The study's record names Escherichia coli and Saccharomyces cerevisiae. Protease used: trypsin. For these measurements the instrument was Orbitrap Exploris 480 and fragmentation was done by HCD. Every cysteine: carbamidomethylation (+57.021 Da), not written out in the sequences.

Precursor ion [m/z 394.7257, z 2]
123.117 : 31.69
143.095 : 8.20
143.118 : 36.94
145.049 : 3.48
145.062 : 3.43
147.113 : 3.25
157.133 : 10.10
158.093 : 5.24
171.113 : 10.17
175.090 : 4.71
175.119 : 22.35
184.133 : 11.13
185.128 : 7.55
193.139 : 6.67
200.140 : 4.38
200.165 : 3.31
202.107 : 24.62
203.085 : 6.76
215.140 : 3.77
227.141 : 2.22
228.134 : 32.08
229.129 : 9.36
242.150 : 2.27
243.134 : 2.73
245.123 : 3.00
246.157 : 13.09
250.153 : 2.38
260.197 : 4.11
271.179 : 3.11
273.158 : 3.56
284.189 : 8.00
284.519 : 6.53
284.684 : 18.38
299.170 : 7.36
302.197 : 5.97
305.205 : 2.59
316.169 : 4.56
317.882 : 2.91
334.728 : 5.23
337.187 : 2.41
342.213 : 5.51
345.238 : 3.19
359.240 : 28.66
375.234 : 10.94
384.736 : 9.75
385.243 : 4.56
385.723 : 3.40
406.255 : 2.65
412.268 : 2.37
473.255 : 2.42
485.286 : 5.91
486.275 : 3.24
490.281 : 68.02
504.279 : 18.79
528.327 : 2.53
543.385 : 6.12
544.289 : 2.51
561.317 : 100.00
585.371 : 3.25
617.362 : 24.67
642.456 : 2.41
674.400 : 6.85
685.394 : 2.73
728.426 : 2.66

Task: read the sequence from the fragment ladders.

A neutral mass of 787.437 Da follows from the precursor at m/z 394.7257 with charge 2+.

y ions read from the C-terminal end; the starting point is water plus a proton (19.018):
y1 175.119: +156.101 = R
y2 246.157: +71.038 = A
y3 359.240: +113.083 = L/I
y4 490.281: +131.041 = M
y5 561.317: +71.036 = A
y6 674.400: +113.083 = L/I
MH+ minus the last y ion: 114.04 = maybe N, or G + G

The b ions, taken from the N-terminus, build up from a proton (1.007):
b 228.134: +227.127 = a gap, perhaps A + R, or L/I + N, or Q + V
b 299.170: +71.036 = A

Result: [114.04 Da]LAMLAR, incomplete where a mass is shown. Any L could be I.

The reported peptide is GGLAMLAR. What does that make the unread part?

GG accounts for the 114.04 gap (calc. 114.043).
Peptide mass: 787.437 Da (calculated).

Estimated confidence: confident, 99%
Labelled peaks: 175.119 y1 +R, 246.157 y2 +A, 359.240 y3 +L, 490.281 y4 +M, 561.317 y5 +A, 674.400 y6 +L, 228.134 b3 +GGL, 299.170 b4 +A, 158.093 y1-NH3, 229.129 y2-NH3, 342.213 y3-NH3, 473.255 y4-NH3, 544.289 y5-NH3, 200.140 a3, 271.179 a4, 385.723 precursor-H2O^2, 143.118 int. GL-CO, 157.133 int. LA-CO, 171.113 int. GL, 175.090 int. AM-CO, 185.128 int. LA, 203.085 int. AM, 242.150 int. GLA, 316.169 int. LAM